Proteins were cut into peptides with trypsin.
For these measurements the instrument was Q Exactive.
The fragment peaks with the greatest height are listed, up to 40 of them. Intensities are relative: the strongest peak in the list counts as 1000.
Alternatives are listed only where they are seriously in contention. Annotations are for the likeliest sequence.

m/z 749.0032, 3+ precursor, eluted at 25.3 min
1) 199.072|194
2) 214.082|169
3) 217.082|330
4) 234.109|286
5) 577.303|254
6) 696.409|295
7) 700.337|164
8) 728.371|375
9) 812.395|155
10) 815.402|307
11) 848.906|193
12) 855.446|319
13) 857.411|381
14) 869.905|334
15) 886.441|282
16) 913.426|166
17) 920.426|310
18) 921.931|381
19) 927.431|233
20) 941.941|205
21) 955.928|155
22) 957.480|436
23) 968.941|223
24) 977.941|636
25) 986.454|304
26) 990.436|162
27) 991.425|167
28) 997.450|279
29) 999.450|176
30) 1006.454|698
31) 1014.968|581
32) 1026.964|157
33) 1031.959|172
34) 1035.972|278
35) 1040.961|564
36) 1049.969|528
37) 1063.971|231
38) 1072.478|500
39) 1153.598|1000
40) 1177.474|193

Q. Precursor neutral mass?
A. M = (m/z − 1.00728) × 3 = 2243.988 Da.

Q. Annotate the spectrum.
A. y2 234.109; y11 1177.474; y16(2+) 857.411; y17(2+) 921.931; y18(2+) 986.454; y19(2+) 1014.968; y20(2+) 1072.478; b2 217.082; b17(2+) 920.426; b18(2+) 977.941; b19(2+) 1006.454; b20(2+) 1049.969; y16-NH3(2+) 848.906; y17-NH3(2+) 913.426; y20-NH3(2+) 1063.971; b2-H2O 199.072; b18-H2O(2+) 968.941; b19-H2O(2+) 997.450; b20-H2O(2+) 1040.961

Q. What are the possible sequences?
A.
  TN[+0.9840]GEEGRPLLGEGREQDDGSQ (0.99)